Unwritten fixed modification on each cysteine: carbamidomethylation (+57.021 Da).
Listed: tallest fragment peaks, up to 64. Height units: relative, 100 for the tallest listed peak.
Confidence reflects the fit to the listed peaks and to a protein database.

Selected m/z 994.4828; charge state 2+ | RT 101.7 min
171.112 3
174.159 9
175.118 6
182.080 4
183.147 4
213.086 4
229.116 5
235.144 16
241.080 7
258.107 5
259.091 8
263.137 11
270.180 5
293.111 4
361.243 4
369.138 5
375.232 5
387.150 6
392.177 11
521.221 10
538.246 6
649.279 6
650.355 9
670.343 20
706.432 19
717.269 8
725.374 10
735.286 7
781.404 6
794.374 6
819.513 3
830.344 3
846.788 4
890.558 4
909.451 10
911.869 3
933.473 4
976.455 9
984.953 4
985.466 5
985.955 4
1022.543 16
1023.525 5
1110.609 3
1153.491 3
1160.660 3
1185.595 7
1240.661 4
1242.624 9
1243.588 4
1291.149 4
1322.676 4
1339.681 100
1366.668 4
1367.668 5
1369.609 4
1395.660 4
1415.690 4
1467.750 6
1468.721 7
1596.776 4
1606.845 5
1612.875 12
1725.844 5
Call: YVEEQPGYLQMGFASIR (firm)
Modifications: none
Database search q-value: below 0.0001
Observed mass: 1986.951 Da
Order not fixed by the main ion series: Y1-V2, G12-A14, S15-I16
Marked peaks: y1 (175.118); internal VE (229.116); a2 (235.144); internal EE-H2O (241.080); internal EQ (258.107); internal EE (259.091); b2 (263.137); internal EEQ-H2O (369.138); y3 (375.232); internal EEQ (387.150); b3 (392.177); b4 (521.221); b5 (649.279); y6 (650.355); y12++ (670.343); y13-H2O++ (725.374); y7 (781.404); y8 (909.451); parent-H2O++ (985.466); parent-NH3++ (985.955); y9 (1022.543); y10 (1185.595); y11 (1242.624); y12 (1339.681); y13 (1467.750); y14 (1596.776); y15 (1725.844)

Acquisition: The sample is from Cricetulus griseus. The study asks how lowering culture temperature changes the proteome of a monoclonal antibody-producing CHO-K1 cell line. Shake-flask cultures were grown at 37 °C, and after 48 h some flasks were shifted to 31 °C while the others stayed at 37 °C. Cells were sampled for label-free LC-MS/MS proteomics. Proteolysis: trypsin. Acquired on Orbitrap Eclipse with HCD.